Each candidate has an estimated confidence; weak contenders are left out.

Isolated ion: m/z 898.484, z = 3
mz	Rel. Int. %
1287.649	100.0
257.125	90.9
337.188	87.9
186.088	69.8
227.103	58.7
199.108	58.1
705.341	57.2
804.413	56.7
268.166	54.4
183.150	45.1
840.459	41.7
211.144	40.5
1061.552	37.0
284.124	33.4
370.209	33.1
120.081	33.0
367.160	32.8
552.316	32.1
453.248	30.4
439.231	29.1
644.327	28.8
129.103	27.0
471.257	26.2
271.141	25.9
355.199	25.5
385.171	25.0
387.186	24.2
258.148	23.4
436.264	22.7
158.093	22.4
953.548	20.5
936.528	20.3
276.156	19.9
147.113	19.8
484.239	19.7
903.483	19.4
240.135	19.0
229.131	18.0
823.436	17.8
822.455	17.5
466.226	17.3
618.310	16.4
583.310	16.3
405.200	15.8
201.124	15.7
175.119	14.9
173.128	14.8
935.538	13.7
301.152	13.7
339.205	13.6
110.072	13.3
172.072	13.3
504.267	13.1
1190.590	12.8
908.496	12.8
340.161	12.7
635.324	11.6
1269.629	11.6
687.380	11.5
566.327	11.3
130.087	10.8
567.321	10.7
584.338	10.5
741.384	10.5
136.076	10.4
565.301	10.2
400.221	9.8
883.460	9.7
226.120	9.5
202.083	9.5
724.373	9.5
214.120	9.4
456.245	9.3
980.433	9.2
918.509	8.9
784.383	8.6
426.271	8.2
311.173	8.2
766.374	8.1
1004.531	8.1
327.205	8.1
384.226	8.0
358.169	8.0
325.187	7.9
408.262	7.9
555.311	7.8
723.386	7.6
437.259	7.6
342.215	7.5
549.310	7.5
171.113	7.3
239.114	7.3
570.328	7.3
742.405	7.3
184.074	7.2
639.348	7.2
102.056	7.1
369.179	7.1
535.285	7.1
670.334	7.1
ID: NAALTVGNVLPLGSVPEGTVVSNVEEK
Posterior probability: 99%
Modified residues: none | Calculated mass: 2692.4283 Da | Explained intensity: 74% | Cleavages seen: 20 of 26 | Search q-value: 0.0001
Assignments: 147.113 [y1 +K], 276.156 [y2 +E], 405.200 [y3 +E], 504.267 [y4 +V], 618.310 [y5 +N], 705.341 [y6 +S], 804.413 [y7 +V], 903.483 [y8 +V], 1004.531 [y9 +T], 1061.552 [y10 +G], 1190.590 [y11 +E], 1287.649 [y12 +P], 644.327 [y12++], 186.088 [b2 +NA], 257.125 [b3 +A], 370.209 [b4 +L], 471.257 [b5 +T], 570.328 [b6 +V], 741.384 [b8 +GN], 840.459 [b9 +V], 953.548 [b10 +L], 129.103 [y1-H2O], 130.087 [y1-NH3], 258.148 [y2-H2O], 387.186 [y3-H2O], 1269.629 [y12-H2O], 635.324 [y12-H2O++], 239.114 [b3-H2O], 453.248 [b5-H2O], 552.316 [b6-H2O], 723.386 [b8-H2O], 724.373 [b8-NH3], 822.455 [b9-H2O], 823.436 [b9-NH3], 935.538 [b10-H2O], 936.528 [b10-NH3], 158.093 [a2], 229.131 [a3], 342.215 [a4], 171.113 [int(LG)], 172.072 [int(GN)], 173.128 [int(TV-CO)], 183.150 [int(LP-CO)], 184.074 [int(SN-H2O)], 199.108 [int(PE-CO)], 201.124 [int(TV)], 202.083 [int(SN)], 211.144 [int(LP)], 214.120 [int(NV)], 227.103 [int(PE)], 268.166 [int(PLG)], 271.141 [int(VGN)], 284.124 [int(PEG)], 301.152 [int(VSN)], 327.205 [int(NVL)], 355.199 [int(PLGS)], 384.226 [int(GNVL)], 385.171 [int(PEGT)], 400.221 [int(VVSN)], 484.239 [int(PEGTV)], 583.310 [int(PEGTVV)], 102.056 [imm E]

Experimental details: Species: Neurospora crassa. Proteins were cut into peptides with trypsin. The instrument in this experiment was Q Exactive.